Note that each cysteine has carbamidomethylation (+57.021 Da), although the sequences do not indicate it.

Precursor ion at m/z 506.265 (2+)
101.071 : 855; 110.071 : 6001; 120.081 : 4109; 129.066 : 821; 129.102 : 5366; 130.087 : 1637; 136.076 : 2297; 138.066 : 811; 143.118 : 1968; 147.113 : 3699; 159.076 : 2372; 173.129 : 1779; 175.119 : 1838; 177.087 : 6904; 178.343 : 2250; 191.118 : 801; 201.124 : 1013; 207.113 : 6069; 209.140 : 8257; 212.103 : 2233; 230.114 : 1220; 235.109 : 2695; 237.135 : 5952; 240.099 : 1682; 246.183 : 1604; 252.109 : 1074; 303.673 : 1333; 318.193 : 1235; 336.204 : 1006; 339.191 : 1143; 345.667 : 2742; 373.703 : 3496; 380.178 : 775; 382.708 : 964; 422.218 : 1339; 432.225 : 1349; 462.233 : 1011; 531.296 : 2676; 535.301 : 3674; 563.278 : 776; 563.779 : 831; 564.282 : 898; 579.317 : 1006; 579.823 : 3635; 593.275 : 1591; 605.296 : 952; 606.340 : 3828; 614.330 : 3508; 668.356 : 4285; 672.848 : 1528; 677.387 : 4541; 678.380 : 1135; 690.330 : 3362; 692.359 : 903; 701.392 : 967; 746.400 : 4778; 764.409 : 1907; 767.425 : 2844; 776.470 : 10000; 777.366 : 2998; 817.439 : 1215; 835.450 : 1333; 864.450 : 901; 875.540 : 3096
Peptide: HNGLLAASASA (confident)
Explained intensity: 26%
Bond coverage: 7 of 10
Marked peaks: [(110.07, "Imm-H"), (159.08, "y2-H2O"), (177.09, "y2"), (230.11, "y3-H2O"), (252.11, "b2"), (303.67, "b6++"), (339.19, "b7++"), (373.70, "b8-H2O++"), (382.71, "b8++"), (422.22, "b4"), (535.30, "b5"), (606.34, "b6"), (746.40, "b8-H2O"), (764.41, "b8"), (817.44, "b9-H2O"), (835.45, "b9")]
Probably mixed in: HVVFGQVVK, charge 2, m/z 506.80; its peaks: y1 147.11, b2 237.14, y2 246.18, b3 336.20, b6 668.36, b7 767.43, y7 776.47, y8 875.54

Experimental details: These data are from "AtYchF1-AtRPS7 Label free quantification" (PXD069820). The specimen is from Arabidopsis thaliana. Recorded for this sample: material: whole seedlings; time: 11 days old. The protease here was trypsin. Instrument: Orbitrap Fusion Lumos (fragmentation by HCD).